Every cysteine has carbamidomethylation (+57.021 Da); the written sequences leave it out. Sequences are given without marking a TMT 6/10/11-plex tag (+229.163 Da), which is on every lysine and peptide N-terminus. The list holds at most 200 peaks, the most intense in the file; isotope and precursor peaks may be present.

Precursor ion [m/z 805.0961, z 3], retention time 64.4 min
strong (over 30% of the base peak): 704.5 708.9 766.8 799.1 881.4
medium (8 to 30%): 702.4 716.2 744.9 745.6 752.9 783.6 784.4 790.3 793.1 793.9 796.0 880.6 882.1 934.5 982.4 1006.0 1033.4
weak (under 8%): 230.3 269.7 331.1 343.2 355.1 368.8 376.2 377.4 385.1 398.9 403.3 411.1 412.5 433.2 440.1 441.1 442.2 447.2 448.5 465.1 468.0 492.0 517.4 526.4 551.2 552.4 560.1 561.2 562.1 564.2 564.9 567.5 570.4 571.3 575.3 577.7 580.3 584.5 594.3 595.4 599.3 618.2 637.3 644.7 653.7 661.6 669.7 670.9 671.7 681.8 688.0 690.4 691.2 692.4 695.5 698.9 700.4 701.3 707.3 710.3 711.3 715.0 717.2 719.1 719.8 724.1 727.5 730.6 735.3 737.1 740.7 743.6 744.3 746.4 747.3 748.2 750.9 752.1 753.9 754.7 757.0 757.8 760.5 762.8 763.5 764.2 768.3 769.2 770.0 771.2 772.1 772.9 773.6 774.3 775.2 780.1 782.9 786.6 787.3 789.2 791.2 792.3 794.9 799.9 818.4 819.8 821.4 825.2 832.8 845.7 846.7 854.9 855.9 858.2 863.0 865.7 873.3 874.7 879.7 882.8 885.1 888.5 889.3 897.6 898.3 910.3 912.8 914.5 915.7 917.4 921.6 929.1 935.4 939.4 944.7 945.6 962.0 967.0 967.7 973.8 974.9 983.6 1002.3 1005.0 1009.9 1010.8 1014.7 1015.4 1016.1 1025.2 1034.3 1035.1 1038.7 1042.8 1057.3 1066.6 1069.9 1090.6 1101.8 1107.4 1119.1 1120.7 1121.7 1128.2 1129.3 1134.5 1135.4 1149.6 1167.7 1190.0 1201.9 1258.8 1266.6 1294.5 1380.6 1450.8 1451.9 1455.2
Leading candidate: VNTYNIVTCHTPFGGFK (prob. 0.99)
Mods: only the fixed ones | Elemental formula: C105[13C]8H171N25[15N]2O29S | Backbone bonds with an ion: 10 of 16 | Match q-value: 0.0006 | Protein's organism: Mus musculus | Measured neutral mass: 2412.266 Da | Stretches of unproven order: V1-N5, G14-F16
Ions assigned: y6 at 881.4, b11^2 at 766.8, parent-18^3 at 799.1, b10^2 at 716.2, y5 at 784.4, y7 at 982.4, b7 at 1033.4, b6 at 934.5, y4 at 637.3, b9 at 1294.5, b5 at 821.4, b8 at 1134.5, b7 M+1 at 1034.3, y1 at 376.2, b8 M+1 at 1135.4, y10 at 1380.6, b6 M+1 at 935.4

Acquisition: In terms of species, the sample is from Mus musculus. Liver proteomes from male and female mice of 58 Collaborative Cross inbred strains were profiled to study genetic and sex regulation of protein abundance and map protein QTLs. Samples were multiplexed in twelve TMT11plex sets with a pooled reference channel, each fractionated before LC-MS/MS. Experimental condition: material: liver; strain: Collaborative Cross inbred strains (mixed); mixed: 10 Collaborative Cross mice of both sexes plus pooled reference channel. Proteins were cut into peptides with trypsin. The mass spectrometer used was Orbitrap Fusion Lumos, with CID as the fragmentation method. Fragment masses are of low resolution, good to about 0.5 m/z.